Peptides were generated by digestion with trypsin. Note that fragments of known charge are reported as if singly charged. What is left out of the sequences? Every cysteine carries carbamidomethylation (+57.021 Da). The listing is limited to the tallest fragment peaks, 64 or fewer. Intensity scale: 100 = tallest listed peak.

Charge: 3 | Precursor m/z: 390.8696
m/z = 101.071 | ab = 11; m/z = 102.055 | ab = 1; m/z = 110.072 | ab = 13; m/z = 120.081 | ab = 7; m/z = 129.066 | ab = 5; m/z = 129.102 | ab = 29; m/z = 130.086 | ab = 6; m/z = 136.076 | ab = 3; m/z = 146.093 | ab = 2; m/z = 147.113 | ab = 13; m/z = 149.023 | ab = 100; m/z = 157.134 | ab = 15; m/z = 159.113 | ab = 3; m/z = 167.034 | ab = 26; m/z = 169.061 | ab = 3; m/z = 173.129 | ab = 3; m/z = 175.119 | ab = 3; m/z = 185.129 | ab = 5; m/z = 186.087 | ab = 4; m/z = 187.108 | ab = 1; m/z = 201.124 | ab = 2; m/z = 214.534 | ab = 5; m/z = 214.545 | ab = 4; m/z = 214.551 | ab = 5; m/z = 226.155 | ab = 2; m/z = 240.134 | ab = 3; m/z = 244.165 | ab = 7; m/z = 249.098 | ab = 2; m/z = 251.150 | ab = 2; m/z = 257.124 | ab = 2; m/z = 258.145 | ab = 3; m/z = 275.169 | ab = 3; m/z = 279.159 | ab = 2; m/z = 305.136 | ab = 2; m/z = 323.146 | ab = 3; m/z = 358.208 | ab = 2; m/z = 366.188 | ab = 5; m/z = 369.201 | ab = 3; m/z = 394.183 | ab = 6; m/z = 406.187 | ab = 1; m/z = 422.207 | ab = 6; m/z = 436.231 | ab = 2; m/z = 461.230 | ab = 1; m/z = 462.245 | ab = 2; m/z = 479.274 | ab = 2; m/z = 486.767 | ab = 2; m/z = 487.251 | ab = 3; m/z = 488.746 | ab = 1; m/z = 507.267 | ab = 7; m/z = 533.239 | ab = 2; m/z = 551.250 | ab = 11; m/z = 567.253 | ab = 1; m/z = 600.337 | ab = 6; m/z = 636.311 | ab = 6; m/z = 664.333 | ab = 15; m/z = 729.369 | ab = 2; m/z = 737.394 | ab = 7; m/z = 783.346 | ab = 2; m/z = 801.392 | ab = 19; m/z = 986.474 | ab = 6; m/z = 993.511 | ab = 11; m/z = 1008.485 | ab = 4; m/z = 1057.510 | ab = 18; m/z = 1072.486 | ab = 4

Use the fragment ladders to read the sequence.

Precursor: m/z 390.8696; charge: 3+; neutral mass: 1169.587 Da.

y ladder (C-terminus first), start = water + proton (19.018):
y1 147.113: +128.095 = K
y2 275.169: +128.056 = Q
y3 422.207: +147.038 = M(+15.99)
y4 551.250: +129.043 = E
y5 664.333: +113.083 = L/I
y6 801.392: +137.059 = H
y8 986.474: +185.082 = maybe A + N, or G + Q; order not shown
y9 1057.510: +71.036 = A
Remaining mass between the last y ion and MH+: 113.08 = L/I

For the b series, read from the N-terminus and start from a proton (1.007):
b2 185.129: +184.122 = maybe A + L/I; order not shown
b(n) 507.267: +322.138 = a gap, not read here

Sequence with mass gaps: LA[gap 185.082]HLEM(+15.99)QK. Any L could be I.

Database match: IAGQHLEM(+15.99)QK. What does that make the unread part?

185.082 = GQ (calculated 185.080)
Total: 1169.586 Da calculated, 1169.587 Da from the precursor.

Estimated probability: 0.99
Explained peaks: 129.102 is y1-H2O, 801.392 is y6, 1057.510 is y9, 157.134 is a2, 664.333 is y5, 110.072 is imm. H, 147.113 is y1, 101.071 is imm. Q, 551.250 is y4, 993.511 is y9-CH4SO, 737.394 is y6-CH4SO, 507.267 is b5, 600.337 is y5-CH4SO, 130.086 is y1-NH3, 422.207 is y3, 394.183 is int(AGQH), 986.474 is y8, 185.129 is b2, 487.251 is y4-CH4SO, 275.169 is y2, 323.146 is int(GQH), 258.145 is y2-NH3, 358.208 is y3-CH4SO, 479.274 is a5, 257.124 is int(AGQ), 436.231 is int(GQHL), 533.239 is y4-H2O, 102.055 is imm. E